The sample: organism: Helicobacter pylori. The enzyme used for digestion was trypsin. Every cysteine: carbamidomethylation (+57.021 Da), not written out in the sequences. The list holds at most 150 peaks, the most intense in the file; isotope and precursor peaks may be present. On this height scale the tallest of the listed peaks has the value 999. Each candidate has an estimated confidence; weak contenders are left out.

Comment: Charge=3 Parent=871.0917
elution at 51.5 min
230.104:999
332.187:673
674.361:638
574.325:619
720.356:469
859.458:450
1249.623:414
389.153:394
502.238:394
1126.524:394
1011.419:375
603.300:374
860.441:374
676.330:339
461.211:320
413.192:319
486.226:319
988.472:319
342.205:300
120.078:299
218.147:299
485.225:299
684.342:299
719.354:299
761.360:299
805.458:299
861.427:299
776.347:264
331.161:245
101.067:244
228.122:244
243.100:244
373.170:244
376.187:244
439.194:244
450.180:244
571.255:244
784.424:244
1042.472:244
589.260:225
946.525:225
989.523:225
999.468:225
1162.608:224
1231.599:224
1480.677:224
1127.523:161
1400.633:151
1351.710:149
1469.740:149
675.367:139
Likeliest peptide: LSSGIDFIIDPGFSSSEWVLENAK
ID confidence: 0.90
Next best: none
Formula: C119H179N27O39
Theoretical neutral mass: 2610.2853 Da
Precursor error: -12.3 ppm
Bonds covered: 7 of 23
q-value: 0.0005
Residues whose order the peaks leave open: L1-F7, D10-F13, S14-E17, W18-V19, L20-E21, A23-K24
Fragment matches: [(218.147, "y2"), (332.187, "y3"), (574.325, "y5"), (859.458, "y7"), (1249.623, "y11"), (720.356, "b7"), (946.525, "b9"), (101.067, "y2-17^2"), (1231.599, "y11-18"), (342.205, "internal IID"), (373.170, "internal SGID"), (376.187, "internal IDF"), (120.078, "Imm-F")]